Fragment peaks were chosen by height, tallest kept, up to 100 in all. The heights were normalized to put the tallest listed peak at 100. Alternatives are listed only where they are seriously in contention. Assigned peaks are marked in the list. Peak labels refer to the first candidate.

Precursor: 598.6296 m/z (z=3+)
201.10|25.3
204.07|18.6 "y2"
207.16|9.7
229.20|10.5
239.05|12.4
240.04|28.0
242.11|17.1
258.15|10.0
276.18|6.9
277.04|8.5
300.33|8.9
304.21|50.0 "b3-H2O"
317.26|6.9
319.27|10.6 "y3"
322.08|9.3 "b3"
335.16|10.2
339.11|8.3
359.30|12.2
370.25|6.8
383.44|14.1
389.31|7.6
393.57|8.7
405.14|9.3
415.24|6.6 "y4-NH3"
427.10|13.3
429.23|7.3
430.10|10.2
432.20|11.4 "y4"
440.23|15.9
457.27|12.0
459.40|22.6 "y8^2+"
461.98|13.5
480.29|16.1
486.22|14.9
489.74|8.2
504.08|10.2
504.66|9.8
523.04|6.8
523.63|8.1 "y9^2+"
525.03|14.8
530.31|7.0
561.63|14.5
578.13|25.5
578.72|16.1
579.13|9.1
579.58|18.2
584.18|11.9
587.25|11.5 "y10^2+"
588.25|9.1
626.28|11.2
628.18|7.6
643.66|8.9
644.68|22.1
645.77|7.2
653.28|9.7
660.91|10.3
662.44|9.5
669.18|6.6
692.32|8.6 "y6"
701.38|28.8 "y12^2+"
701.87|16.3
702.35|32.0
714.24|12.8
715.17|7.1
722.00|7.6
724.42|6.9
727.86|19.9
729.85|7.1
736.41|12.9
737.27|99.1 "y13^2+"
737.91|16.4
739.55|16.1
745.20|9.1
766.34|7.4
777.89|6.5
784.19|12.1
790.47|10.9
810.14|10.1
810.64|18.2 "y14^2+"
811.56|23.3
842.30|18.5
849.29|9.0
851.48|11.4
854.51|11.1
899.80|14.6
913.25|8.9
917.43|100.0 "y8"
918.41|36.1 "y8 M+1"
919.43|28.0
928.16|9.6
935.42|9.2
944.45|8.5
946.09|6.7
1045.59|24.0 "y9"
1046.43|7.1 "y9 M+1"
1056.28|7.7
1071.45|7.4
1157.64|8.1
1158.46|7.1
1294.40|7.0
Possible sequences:
1. SSFADLQKPQMELDGK [99%]
Modified residues: none
Monoisotopic mass: 1792.8665 Da
Mass error: +0.2 ppm
Intensity explained: 32%
Cleavages seen: 10 of 15
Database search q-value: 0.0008
Cleavage: one end was not made by the enzyme
Order not shown by the fragments: D5-L6, P9-Q10, M11-E12, G15-K16

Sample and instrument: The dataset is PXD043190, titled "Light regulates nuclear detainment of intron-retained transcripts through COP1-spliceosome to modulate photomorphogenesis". Sampled organism(s): Arabidopsis thaliana. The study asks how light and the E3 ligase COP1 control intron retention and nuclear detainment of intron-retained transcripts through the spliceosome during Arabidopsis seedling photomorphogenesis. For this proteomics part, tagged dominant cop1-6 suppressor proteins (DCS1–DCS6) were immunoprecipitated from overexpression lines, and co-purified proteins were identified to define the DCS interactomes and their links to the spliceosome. The sample: genotype: DCS5 overexpression (YFP tag); treatment: immunoprecipitation bait DCS5 (YFP tag). The sample was digested using trypsin. Recorded with HCD fragmentation (instrument: Orbitrap Fusion). Expect fragment mass errors of up to 0.5 m/z.